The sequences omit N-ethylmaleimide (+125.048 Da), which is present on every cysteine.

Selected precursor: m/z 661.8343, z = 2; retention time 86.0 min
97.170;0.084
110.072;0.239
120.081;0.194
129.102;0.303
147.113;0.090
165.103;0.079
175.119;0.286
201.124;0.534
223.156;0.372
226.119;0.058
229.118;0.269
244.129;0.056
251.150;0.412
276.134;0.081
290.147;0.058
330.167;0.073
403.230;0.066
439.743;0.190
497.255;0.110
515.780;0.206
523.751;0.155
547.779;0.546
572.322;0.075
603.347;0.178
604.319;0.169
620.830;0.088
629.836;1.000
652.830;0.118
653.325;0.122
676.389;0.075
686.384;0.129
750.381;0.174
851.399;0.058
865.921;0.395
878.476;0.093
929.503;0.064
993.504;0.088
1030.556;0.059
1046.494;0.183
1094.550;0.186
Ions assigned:
y1: 175.12
y2: 290.15
y3: 403.23
y5: 603.35
y6: 750.38
y7: 878.48
y7^2: 439.74
y8: 993.50
y8^2: 497.26
y9: 1094.55
y9^2: 547.78
y10^2: 604.32
b2: 229.12
b3: 330.17
y6-64: 686.38
y8-64: 929.50
y9-64: 1030.56
y9-64^2: 515.78
y10-64^2: 572.32
a2: 201.12
precursor-64^2: 629.84
precursor-18^2: 652.83
precursor-17^2: 653.33
internal-DK: 244.13
Peptide: DITDKM[+15.9949]SLLDR
How sure: almost certain
Could also be: none in contention
Error: -0.5 ppm | Cleavages seen: 9 of 10 | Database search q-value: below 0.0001

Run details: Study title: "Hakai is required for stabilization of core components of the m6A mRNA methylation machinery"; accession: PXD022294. Species of origin: Drosophila melanogaster. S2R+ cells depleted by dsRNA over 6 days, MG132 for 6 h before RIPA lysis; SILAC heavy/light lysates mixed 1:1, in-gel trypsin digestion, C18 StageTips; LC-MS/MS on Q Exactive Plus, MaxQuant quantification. The sample: strain: S2R+; material: cells; genotype: control knockdown (lacZ dsRNA). Digestion protease: trypsin. Instrument: Q Exactive Plus (fragmentation by HCD).